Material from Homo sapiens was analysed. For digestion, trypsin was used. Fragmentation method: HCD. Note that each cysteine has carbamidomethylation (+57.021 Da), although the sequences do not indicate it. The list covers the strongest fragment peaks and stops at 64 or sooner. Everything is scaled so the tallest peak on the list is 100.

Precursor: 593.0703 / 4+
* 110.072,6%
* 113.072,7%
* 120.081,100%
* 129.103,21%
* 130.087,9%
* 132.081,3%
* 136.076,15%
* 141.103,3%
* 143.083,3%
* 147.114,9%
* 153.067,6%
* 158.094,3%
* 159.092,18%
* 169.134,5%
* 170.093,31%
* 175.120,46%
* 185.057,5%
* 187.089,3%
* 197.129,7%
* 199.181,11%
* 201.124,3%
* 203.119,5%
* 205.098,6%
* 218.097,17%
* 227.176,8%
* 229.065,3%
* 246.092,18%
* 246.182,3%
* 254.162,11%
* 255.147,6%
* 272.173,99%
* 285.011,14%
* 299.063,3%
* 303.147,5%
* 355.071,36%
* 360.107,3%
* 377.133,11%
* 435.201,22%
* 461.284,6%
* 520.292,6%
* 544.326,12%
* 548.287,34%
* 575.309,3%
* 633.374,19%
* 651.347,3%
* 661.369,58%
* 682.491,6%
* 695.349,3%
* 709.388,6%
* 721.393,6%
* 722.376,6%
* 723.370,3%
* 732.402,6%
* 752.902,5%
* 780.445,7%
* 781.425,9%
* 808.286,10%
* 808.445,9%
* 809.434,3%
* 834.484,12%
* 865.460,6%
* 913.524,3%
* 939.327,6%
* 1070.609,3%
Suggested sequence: YRDLLFGSGSWPRPYLTGKR
Estimated probability: 0.99
Modified residues: none
Calculated mass: 2368.2440 Da
Mass error: +3.4 ppm
Matched intensity: 52%
Source protein: Beta-hexosaminidase subunit alpha (HEXA, P06865)
Residues: 68-87
Organism: Homo sapiens
Measured neutral mass: 2368.252 Da
Order taken from the database: Y1-D3, G9-W11, P12-R13, P14-L16, T17-K19
What each peak is:
| m/z | ion |
|---|---|
| 175.120 | y1 |
| 461.284 | y4 |
| 834.484 | y7 |
| 544.326 | y9++ |
| 709.388 | y12++ |
| 752.902 | y13++ |
| 781.425 | y14++ |
| 435.201 | b3 |
| 548.287 | b4 |
| 661.369 | b5 |
| 808.445 | b6 |
| 865.460 | b7 |
| 158.094 | y1-NH3 |
| 1070.609 | y9-NH3 |
| 303.147 | b2-NH3 |
| 520.292 | a4 |
| 633.374 | a5 |
| 780.445 | a6 |
| 199.181 | int LL-CO |
| 205.098 | int FG |
| 227.176 | int LL |
| 254.162 | int PR |
| 120.081 | imm(F) |
| 136.076 | imm(Y) |
| 159.092 | imm(W) |